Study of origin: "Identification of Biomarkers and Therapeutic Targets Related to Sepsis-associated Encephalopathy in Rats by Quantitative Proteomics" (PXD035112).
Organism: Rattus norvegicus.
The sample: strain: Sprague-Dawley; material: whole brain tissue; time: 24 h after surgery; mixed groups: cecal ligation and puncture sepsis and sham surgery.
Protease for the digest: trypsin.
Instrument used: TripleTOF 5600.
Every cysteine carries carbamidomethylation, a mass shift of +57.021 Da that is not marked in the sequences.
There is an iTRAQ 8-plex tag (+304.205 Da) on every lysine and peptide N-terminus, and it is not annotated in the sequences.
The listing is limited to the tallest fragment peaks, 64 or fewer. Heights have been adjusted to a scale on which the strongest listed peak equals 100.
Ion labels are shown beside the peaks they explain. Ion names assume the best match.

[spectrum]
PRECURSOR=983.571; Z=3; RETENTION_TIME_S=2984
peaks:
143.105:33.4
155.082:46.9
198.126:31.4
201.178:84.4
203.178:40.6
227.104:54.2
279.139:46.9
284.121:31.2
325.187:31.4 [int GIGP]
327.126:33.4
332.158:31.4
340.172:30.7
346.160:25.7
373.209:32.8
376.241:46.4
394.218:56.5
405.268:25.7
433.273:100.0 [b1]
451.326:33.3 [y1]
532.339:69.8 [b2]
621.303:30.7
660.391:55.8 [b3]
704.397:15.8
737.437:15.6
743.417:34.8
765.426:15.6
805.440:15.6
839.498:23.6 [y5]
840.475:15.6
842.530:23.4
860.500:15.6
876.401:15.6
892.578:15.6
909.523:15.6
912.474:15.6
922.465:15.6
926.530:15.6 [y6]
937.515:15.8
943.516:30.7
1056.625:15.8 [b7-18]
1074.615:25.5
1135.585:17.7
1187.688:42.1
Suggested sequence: QVQTVTLIPGDGIGPEISASVMK
Conf.: 0.90
Modified residues: only the fixed ones | Monoisotopic mass: 2947.6514 Da | Intensity explained: 25% | Cleavages seen: 6 of 22 | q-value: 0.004 | Protein match: Isocitrate dehydrogenase [NAD] subunit, mitochondrial (Idh3a, A6J4M0) | Residues: 38-60